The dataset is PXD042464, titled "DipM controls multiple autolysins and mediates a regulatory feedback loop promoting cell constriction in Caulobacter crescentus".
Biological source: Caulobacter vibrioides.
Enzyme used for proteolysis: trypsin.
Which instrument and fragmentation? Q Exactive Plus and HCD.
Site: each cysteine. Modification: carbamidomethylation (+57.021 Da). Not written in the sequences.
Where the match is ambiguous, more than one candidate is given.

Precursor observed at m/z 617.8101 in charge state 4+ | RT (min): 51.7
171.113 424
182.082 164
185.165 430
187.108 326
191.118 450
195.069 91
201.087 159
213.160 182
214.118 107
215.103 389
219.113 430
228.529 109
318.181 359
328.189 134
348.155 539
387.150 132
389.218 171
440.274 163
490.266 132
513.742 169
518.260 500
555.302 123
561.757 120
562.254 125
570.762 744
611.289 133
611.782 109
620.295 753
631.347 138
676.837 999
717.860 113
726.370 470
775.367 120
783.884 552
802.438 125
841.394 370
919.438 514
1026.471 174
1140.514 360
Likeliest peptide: AVFAEIGDVDVLVNNAGNDDRHK [firm, 99%]
Calculated mass: 2467.2092 Da
Precursor error: +0.9 ppm
Matched intensity: 96%
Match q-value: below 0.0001
Protein match: D-xylose 1-dehydrogenase (xylB, B8H1Z0)
Protein positions: 77-99
Organism: Caulobacter vibrioides
Observed mass: 2467.211 Da
Assignments: 676.837 (y(12)^2), 620.295 (y(11)^2), 570.762 (y(10)^2), 783.884 (y(14)^2), 348.155 (internal FAE), 919.438 (y(17)^2), 518.260 (b(5)), 726.370 (y(13)^2), 191.118 (internal FA-28), 219.113 (internal FA), 185.165 (internal VL-28), 171.113 (b(2)), 215.103 (internal DV), 841.394 (y(7)), 1140.514 (y(10)), 318.181 (b(3)), 187.108 (internal DV-28), 213.160 (internal VL), 1026.471 (y(9)), 389.218 (b(4)), 513.742 (y(9)^2), 440.274 (y(3)), 201.087 (internal AE), 631.347 (b(6)), 328.189 (internal DVL), 611.289 (y(11)-18^2), 387.150 (internal GDVD), 490.266 (a(5)), 562.254 (y(10)-17^2), 555.302 (y(4)), 775.367 (y(14)-17^2), 561.757 (y(10)-18^2), 717.860 (y(13)-17^2), 611.782 (y(11)-17^2), 214.118 (internal VN)